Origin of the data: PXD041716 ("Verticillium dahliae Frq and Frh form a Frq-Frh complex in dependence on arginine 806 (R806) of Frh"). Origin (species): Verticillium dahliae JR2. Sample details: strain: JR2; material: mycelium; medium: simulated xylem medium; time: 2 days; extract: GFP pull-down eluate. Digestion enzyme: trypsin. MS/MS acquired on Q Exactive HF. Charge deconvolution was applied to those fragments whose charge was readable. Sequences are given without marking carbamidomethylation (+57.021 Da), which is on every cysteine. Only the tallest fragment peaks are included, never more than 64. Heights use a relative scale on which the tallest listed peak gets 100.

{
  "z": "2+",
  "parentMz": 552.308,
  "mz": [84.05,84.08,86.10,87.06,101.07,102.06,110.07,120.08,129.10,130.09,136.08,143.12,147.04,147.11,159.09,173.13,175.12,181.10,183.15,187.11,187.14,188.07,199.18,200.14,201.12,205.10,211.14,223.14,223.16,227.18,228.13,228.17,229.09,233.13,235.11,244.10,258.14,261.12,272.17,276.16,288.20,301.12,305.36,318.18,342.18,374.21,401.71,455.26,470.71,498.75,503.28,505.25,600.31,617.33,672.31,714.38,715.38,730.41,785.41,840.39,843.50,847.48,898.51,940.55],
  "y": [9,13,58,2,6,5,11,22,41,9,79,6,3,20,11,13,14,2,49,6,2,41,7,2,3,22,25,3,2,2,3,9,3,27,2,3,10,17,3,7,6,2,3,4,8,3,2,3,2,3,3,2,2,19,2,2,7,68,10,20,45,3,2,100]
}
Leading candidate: YPILNNIEK - almost certain
Mods: none; Formula: C51H82N12O15; Theoretical neutral mass: 1102.6023 Da; Share of listed intensity explained: 72%; Bond coverage: 8 of 8; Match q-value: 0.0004; Observed mass: 1102.601 Da; Order not fixed by the main ion series: none
Peak labels:
84.05	imm. E-H2O
84.08	imm. K-NH3
86.10	imm. L/I
87.06	imm. N
102.06	imm. E
129.10	y1-H2O
130.09	y1-NH3
136.08	imm. Y
147.11	y1
183.15	internal-PI-CO
199.18	internal-IL-CO
200.14	internal-LN-CO
211.14	internal-PI
227.18	internal-IL
228.13	internal-LN
229.09	internal-NN
233.13	a2
258.14	y2-H2O
261.12	b2
276.16	y2
342.18	internal-LNN
374.21	b3
455.26	internal-ILNN
503.28	y4
617.33	y5
715.38	b6
730.41	y6
843.50	y7
940.55	y8